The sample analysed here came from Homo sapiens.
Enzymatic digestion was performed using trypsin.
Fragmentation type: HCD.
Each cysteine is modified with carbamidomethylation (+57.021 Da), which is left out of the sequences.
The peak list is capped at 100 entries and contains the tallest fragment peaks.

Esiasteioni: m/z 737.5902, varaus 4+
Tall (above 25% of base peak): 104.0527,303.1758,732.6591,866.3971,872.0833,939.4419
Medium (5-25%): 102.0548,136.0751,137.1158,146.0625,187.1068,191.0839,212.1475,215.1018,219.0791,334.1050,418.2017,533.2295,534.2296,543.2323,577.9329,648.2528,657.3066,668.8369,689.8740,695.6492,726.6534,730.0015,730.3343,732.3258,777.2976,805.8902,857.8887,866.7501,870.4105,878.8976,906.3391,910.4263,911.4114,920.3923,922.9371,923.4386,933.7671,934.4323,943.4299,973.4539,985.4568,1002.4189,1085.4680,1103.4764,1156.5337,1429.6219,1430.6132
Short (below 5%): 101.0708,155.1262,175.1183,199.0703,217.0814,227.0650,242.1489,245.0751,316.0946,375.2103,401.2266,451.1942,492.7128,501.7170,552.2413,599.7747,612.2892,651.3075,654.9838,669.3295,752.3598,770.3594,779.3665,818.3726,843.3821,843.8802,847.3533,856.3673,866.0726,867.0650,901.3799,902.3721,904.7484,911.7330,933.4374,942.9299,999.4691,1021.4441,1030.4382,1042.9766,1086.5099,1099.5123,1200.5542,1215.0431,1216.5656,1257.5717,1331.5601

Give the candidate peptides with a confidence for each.
MSDPERGQTTLPFRPVTQEEDDDQR
Match confidence: 99%

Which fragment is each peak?
* 866.40 = y14++
* 872.08 = y22+++
* 303.18 = y2
* 104.05 = imm. M
* 939.44 = y24+++
* 910.43 = y23+++
* 191.08 = a2
* 657.31 = b12++
* 923.44 = y15++ M+1
* 219.08 = b2
* 543.23 = b10-H2O++
* 1103.48 = b10
* 922.94 = y15++
* 1085.47 = b10-H2O
* 334.11 = b3
* 418.20 = y3
* 777.30 = y6
* 533.23 = y4
* 648.25 = y5
* 906.34 = y7
* 577.93 = y14+++
* 973.45 = y16++
* 102.05 = imm. E
* 1002.42 = b9
* 857.89 = y14-NH3++
* 316.09 = b3-H2O
* 1216.57 = b11
* 227.07 = int. ED-H2O
* 245.08 = int. ED
* 175.12 = y1
* 599.77 = b11-H2O++
* 901.38 = b8
* 552.24 = b10++
* 1331.56 = y11
* 451.19 = b8++
* 101.07 = imm. Q
* 401.23 = int. PFR
* 492.71 = b9-H2O++
* 669.33 = int. PERGQT
* 217.08 = int. ED-CO
* 501.72 = b9++